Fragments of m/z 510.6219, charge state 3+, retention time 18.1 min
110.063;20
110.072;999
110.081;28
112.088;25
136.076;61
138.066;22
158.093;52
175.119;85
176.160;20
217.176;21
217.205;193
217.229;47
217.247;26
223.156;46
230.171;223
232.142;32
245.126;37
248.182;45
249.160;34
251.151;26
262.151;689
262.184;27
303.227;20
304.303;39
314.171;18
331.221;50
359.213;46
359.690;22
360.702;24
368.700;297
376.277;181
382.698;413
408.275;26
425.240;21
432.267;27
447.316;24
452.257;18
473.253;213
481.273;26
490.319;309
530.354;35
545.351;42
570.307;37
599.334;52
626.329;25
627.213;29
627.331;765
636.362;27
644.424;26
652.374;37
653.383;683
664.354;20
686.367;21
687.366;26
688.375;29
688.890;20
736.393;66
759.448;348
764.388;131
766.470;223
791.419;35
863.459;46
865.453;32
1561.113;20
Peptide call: (tmt)-ENPGHIYNK(tmt) (prob. 99%)
Molecular formula: C63[13C]8H110N16[15N]2O19
Calculated monoisotopic mass: 1528.8404 Da
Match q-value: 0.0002
Species: Rattus norvegicus
Observed mass: 1528.844 Da
Assignments: 110.072 immonium H; 627.331 b4; 653.383 y3; 382.698 b5^2+; 490.319 y2; 766.470 y4; 230.171 intact tag; 473.253 b2; 376.277 y1; 764.388 b5; 736.393 a5; 136.076 immonium Y; 599.334 a4; 331.221 a1; 359.213 b1; 223.156 HI-CO internal; 570.307 b3; 636.362 y3-NH3; 251.151 HI internal

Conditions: This one is from Rattus norvegicus. Sample details: material: adenohypophysis; multiplexed conditions: negative control and GnRH (gonadorelin) treated. Digestion protease: trypsin. Run on Q Exactive HF, fragmented with HCD.